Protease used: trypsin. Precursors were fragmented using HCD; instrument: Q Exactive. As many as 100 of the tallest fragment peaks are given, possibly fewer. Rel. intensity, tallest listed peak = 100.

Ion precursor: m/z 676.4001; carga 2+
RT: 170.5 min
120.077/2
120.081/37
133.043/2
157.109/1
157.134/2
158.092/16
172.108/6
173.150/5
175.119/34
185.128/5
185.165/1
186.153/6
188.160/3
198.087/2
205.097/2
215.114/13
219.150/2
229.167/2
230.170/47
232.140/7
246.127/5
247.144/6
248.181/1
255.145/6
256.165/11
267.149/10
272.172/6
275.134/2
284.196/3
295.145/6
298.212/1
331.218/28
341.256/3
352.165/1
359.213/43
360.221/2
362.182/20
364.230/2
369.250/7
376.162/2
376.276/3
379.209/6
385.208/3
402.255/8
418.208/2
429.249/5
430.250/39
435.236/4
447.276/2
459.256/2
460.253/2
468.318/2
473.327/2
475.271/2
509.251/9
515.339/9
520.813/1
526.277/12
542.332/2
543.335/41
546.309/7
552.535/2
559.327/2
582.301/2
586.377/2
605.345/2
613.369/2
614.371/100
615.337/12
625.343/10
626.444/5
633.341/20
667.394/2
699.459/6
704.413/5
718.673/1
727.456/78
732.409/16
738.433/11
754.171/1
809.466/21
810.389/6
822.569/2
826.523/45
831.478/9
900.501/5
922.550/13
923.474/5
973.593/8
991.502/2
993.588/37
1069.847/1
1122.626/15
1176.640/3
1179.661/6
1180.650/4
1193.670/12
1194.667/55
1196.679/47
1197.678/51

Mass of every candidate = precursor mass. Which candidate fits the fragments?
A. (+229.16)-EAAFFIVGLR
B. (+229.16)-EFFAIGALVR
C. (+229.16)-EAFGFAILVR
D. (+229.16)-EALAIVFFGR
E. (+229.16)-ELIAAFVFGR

Which one? D, (+229.16)-EALAIVFFGR. b and y ions matched: 5 for A, 5 for B, 5 for C, 16 for D and 8 for E.

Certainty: 0.99
Fragment assignments:
614.371 b4
727.456 b5
230.170 cleaved tag
826.523 b6
359.213 b1
543.335 b3
430.250 b2
993.588 y9
120.081 imm F
175.119 y1
331.218 a1
809.466 y7
362.182 y3-NH3
158.092 y1-NH3
922.550 y8
215.114 y2-NH3
526.277 y4
738.433 y6
256.165 int ALA
625.343 y5
267.149 int FF-CO
509.251 y4-NH3
515.339 a3
973.593 b7
402.255 a2
232.140 y2
369.250 int ALAI
379.209 y3
295.145 int FF
699.459 a5
247.144 int VF
185.128 int AL
284.196 int AIV
586.377 a4
667.394 precursor-H2O^2
157.134 int AL-CO
219.150 int VF-CO
205.097 int FG
298.212 int LAI
352.165 int FFG
157.109 y1-H2O
Likely also present: (+229.16)-SGTASVVC(+57.02)LLNNFYPR (3+, m/z 676.36): y2 272.172, y3 435.236, b3 475.271, b4 546.309, y4 582.301, b5 633.341, b6 732.409, y6 810.389, b7 831.478, y7 923.474, b8 991.502